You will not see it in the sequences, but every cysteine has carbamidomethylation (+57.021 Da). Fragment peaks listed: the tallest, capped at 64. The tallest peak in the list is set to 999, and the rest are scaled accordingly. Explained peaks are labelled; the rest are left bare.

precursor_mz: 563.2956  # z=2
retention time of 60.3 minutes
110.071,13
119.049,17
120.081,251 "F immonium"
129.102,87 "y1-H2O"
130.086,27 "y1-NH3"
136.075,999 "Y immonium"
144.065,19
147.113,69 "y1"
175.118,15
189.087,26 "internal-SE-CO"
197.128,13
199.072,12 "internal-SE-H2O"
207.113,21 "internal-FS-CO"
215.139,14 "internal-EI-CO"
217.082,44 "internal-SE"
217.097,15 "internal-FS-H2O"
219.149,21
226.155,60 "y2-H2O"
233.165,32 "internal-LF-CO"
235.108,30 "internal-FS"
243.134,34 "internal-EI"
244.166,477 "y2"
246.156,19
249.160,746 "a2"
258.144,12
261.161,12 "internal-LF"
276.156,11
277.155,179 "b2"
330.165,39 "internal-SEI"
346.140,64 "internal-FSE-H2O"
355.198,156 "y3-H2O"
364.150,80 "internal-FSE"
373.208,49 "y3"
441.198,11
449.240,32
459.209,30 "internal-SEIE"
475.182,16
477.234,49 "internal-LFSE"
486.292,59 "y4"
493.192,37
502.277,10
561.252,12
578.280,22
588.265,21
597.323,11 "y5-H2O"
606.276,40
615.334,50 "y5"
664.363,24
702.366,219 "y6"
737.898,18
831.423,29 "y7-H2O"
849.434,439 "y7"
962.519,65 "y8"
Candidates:
- YLFSEIEPK 99%
Matched intensity: 92%
Bonds covered: 8 of 8
Precursor neutral mass: 1124.577 Da
Stretches of unproven order: none

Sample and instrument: Cleavage enzyme: trypsin. For these measurements the instrument was Orbitrap Exploris 480 and fragmentation was done by HCD.